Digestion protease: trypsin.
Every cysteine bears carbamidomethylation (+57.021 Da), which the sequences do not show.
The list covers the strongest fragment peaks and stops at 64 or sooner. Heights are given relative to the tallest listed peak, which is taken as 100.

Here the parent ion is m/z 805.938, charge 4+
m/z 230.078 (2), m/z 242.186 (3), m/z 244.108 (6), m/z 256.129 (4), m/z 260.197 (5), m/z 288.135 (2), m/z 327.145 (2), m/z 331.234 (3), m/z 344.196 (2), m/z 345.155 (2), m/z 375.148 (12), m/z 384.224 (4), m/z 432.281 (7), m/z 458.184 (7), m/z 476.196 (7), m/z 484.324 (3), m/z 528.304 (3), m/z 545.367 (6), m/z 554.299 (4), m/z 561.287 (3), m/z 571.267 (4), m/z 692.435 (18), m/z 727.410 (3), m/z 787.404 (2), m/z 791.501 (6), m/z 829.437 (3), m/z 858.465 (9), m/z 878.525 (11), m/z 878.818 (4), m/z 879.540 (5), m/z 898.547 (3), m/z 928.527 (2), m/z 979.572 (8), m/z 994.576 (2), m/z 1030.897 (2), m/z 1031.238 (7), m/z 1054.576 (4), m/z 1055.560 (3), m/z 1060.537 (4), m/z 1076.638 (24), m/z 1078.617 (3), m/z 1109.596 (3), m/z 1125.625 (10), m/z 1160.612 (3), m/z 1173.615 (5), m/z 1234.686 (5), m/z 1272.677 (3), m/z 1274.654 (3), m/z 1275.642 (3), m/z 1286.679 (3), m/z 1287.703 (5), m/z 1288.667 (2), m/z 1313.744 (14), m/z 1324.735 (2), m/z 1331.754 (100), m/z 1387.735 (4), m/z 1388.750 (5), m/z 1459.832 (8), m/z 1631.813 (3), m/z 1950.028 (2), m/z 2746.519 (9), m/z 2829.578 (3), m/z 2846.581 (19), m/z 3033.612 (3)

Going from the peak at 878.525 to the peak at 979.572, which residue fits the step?
A gap of 101.047 fits threonine (T), residue mass 101.048.

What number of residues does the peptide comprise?
Number of residues: 29.

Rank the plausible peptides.
* MGWTILRPVAFM[Oxidation]DNLKPGTPTSVFLTALK [firm, 99%]

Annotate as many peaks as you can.
230.078: internal-DN, 242.186: y2-H2O, 244.108: internal-GW, 256.129: internal-PGT, 260.197: y2, 288.135: internal-WT, 327.145: internal-GWT-H2O, 331.234: y3, 345.155: internal-GWT, 375.148: b3, 384.224: internal-KPGT, 432.281: y4, 458.184: b4-H2O, 476.196: b4, 484.324: internal-TILR, 545.367: y5, 571.267: b5-H2O, 692.435: y6, 791.501: y7, 858.465: b7, 878.525: y8, 979.572: y9, 1054.576: b9, 1076.638: y10, 1125.625: b10, 1173.615: y22-NH3²⁺, 1234.686: y12, 1272.677: b11, 1313.744: y13-H2O, 1331.754: y13, 1459.832: y14, 2829.578: y26-NH3, 2846.581: y26

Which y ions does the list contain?
y2, y3, y4, y5, y6, y7, y8, y9, y10, y12, y13, y14 and y26.

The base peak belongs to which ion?
The peak at m/z 1331.754 is y13: the last 13 residues (PGTPTSVFLTALK), charge 1+.

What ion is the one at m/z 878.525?
The signal at m/z 878.525 corresponds to y8, namely the last 8 residues (SVFLTALK), charge 1+.

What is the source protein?
NmrA-like domain-containing protein (SMACR_07756, A0A8S8ZQV8), residues 177 to 205.